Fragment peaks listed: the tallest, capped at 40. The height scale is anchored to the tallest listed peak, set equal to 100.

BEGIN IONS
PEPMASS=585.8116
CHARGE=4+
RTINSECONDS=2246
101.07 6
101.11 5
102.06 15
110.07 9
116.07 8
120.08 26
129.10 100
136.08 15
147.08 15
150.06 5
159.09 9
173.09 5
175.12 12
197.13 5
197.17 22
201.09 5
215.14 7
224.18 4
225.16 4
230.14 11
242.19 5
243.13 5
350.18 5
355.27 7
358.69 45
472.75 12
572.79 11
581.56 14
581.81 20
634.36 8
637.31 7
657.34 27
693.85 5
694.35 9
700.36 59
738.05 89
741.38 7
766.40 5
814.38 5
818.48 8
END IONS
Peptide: KLEARVQELEAELDQEQRR - 0.99
Precursor mass error: -0.9 ppm
Share of listed intensity explained: 61%
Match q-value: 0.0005
Cleavage: one end was not made by the enzyme
Ion assignments: 101.07 (imm Q), 101.11 (a1), 102.06 (imm E), 173.09 (int EA-CO), 175.12 (y1), 201.09 (int EA), 215.14 (int LE-CO), 224.18 (b2-H2O), 225.16 (b2-NH3), 230.14 (y3^2), 242.19 (b2), 243.13 (int LE), 350.18 (y5-NH3^2), 358.69 (y5^2), 472.75 (y7^2), 572.79 (y9^2), 581.56 (precursor-NH3^4), 581.81 (precursor-NH3^4+i), 634.36 (b11^2), 637.31 (y10^2), 657.34 (y16^3), 693.85 (y11^2), 700.36 (y17^3), 738.05 (y18^3), 814.38 (y6-NH3)

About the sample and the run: The sample was prepared from Macrostomum lignano. Sample conditions: strain: DV1; material: tail tissue; extract: deglycosylated. Digested with Lys-N. The measurements used Q Exactive as the mass spectrometer and HCD for fragmentation.